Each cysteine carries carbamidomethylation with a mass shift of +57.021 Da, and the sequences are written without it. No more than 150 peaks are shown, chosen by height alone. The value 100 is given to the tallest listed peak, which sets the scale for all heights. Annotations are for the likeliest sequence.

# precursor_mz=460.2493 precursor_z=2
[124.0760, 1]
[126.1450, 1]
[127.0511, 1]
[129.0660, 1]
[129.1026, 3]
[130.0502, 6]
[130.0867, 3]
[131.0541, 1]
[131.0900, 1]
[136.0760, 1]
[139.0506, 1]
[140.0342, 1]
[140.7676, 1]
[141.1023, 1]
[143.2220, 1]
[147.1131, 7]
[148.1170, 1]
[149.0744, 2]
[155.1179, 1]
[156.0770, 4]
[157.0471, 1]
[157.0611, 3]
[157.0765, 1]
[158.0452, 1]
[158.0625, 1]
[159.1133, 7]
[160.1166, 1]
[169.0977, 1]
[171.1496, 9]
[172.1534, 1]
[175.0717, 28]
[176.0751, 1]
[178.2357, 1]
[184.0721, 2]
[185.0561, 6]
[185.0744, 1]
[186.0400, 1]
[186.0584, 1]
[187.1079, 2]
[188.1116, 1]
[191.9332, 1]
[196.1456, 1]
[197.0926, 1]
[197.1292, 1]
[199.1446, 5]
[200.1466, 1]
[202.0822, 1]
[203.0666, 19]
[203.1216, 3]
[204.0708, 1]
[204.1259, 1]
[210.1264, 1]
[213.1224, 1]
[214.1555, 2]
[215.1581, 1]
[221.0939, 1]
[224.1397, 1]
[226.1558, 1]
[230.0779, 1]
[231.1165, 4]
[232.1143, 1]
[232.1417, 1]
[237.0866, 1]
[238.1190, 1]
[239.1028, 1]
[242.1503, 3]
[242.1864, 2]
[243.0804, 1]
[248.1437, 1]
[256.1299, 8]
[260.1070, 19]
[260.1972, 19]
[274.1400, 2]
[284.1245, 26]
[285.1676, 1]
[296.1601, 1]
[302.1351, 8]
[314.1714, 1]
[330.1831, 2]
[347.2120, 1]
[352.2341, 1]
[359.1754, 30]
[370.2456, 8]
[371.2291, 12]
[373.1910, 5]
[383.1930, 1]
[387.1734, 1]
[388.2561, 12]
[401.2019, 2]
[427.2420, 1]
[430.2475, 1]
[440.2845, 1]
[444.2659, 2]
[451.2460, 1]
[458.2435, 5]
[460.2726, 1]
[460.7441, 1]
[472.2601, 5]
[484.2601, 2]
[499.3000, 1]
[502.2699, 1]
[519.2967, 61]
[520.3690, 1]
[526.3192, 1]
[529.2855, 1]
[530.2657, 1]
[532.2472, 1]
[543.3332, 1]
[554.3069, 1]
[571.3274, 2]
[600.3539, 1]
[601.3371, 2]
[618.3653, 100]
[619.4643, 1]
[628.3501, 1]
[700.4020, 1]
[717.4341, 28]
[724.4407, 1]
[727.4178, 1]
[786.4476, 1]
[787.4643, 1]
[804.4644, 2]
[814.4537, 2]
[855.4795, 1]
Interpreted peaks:
y(1) +K 147.1131
y(2) +I 260.1972
y(3) +Q 388.2561
y(4) +M 519.2967
y(5) +V 618.3653
y(6) +V 717.4341
y(7) +S 804.4644
b(2) +DS 203.0666
b(3) +V 302.1351
b(4) +V 401.2019
b(5) +M 532.2472
y(1)-H2O 129.1026
y(1)-NH3 130.0867
y(2)-H2O 242.1864
y(3)-H2O 370.2456
y(3)-NH3 371.2291
y(4)-NH3 502.2699
y(5)-NH3 601.3371
y(6)-NH3 700.4020
b(2)-H2O 185.0561
b(3)-H2O 284.1245
b(4)-H2O 383.1930
a(2) 175.0717
a(3) 274.1400
parent-H2O++ 451.2460
int. SV-CO 159.1133
int. SV-H2O 169.0977
int. VV-CO 171.1496
int. SV 187.1079
int. VV 199.1446
int. VM-CO 203.1216
int. QI-CO 214.1555
int. VM 231.1165
int. QI 242.1503
int. MQ 260.1070
int. VVM 330.1831
int. VMQ 359.1754
int. MQI 373.1910
int. VVMQ 458.2435
int. VMQI 472.2601
y(1)-NH3 isotope 131.0900
y(1) isotope 148.1170
int. SV-CO isotope 160.1166
int. VV-CO isotope 172.1534
a(2) isotope 176.0751
b(2)-H2O isotope 186.0584
int. SV isotope 188.1116
int. VV isotope 200.1466
b(2) isotope 204.0708
int. VM-CO isotope 204.1259
int. QI-CO isotope 215.1581
Sequence: DSVVMQIK
Certainty: very high, 99%
PTMs: none
Molecular formula: C39H70N10O13S
Matched intensity: 89%
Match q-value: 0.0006
Protein: Coatomer subunit alpha (LOC113495443, A0A7E5VNQ1)
Location: 358-365
Protein's organism: Trichoplusia ni

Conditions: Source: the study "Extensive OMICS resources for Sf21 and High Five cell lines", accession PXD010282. Species listed for the study: Spodoptera frugiperda and Trichoplusia ni. Sample details: strain: High Five; material: cells; extract: tryptic peptides, high pH reversed-phase prefractionated; method: MaxQuant Andromeda peak list, HCD FTMS. Protein cleavage by trypsin. These are deconvoluted peaks, so an ion of higher charge, the precursor included, can appear at its 1+ m/z.